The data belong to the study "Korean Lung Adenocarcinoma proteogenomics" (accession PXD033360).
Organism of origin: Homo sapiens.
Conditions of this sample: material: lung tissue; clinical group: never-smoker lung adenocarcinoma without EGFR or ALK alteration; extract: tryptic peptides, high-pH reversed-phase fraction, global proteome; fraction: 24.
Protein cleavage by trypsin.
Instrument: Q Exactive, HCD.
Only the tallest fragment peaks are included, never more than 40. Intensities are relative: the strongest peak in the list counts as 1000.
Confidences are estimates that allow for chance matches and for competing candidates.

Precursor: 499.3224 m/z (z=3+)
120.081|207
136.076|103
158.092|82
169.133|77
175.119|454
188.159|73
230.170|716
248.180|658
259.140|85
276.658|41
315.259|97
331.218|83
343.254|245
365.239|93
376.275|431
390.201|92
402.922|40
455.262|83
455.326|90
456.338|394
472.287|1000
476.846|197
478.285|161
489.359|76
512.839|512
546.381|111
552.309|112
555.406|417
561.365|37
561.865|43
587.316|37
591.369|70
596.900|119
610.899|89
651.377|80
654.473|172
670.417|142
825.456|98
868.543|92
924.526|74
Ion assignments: {"158.092": "y1-NH3", "175.119": "y1", "230.170": "whole tag", "259.140": "y2-NH3", "315.259": "a1", "343.254": "b1", "455.262": "y4-NH3", "455.326": "b6++", "456.338": "b2", "472.287": "y4", "512.839": "b7++", "555.406": "b3", "561.365": "b8++", "561.865": "b8++ isotope", "587.316": "y5", "610.899": "b9++", "654.473": "b4", "825.456": "y7-NH3", "924.526": "y8-NH3"}
Potential peptides:
1) [TMT6plex]-LIVVVRDPVTR (prob. 0.99)
Modified residues: a TMT 6/10/11-plex tag on the N-terminus
Formula: C65[13C]4H123N18[15N]O17
Theoretical neutral mass: 1494.9449 Da
Precursor error: +0.3 ppm
Share of listed intensity explained: 61%
Measured neutral mass: 1494.945 Da